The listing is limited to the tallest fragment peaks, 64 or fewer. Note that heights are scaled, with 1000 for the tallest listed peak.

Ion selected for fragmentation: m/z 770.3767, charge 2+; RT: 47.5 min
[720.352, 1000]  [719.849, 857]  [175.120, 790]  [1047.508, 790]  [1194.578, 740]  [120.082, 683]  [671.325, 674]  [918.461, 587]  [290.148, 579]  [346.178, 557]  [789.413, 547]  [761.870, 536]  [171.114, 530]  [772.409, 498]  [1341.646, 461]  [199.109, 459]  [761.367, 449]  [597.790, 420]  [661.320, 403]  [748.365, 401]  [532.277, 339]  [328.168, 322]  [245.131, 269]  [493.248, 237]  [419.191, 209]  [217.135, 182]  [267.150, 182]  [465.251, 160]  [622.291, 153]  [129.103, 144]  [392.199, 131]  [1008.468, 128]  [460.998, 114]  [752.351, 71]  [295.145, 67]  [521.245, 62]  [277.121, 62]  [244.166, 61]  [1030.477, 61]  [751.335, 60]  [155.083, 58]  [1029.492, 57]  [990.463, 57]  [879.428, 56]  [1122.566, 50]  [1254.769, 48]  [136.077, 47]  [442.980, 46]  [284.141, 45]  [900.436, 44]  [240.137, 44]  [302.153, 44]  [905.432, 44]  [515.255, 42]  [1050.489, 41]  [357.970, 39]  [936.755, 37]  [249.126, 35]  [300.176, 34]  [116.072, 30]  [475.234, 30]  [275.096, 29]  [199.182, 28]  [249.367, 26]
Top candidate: TPFFEEKEIEDR - 0.99
Modified residues: none; Elemental formula: C69H102N16O24; Calculated monoisotopic mass: 1538.7253 Da; Bonds covered: 11 of 11; Source protein: Dedicator of cytokinesis protein 10 (DOCK10, Q96BY6); Position in protein: 1953-1964; Organism: Homo sapiens; Observed mass: 1538.739 Da; Order not fixed by the main ion series: none
Peak labels:
y11^2 13C: 720.352
y11^2: 719.849
y1: 175.120
y8: 1047.508
y9: 1194.578
imm F: 120.082
y10^2: 671.325
y7: 918.461
y2: 290.148
b3: 346.178
y6: 789.413
prec-H2O^2 13C: 761.870
a2: 171.114
y10: 1341.646
b2: 199.109
prec-H2O^2: 761.367
y9^2: 597.790
y5: 661.320
y4: 532.277
b3-H2O: 328.168
int. PF: 245.131
b4: 493.248
y3: 419.191
int. PF-CO: 217.135
int. FF-CO: 267.150
a4: 465.251
b5: 622.291
int. PFF: 392.199
b8: 1008.468
int. FF: 295.145
int. PFFE: 521.245
int. FE: 277.121
y8-NH3: 1030.477
b6: 751.335
y8-H2O: 1029.492
b8-H2O: 990.463
b7: 879.428
int. FE-CO: 249.126
b4-H2O: 475.234

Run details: Species of origin: Homo sapiens. MS/MS fragmentation: HCD.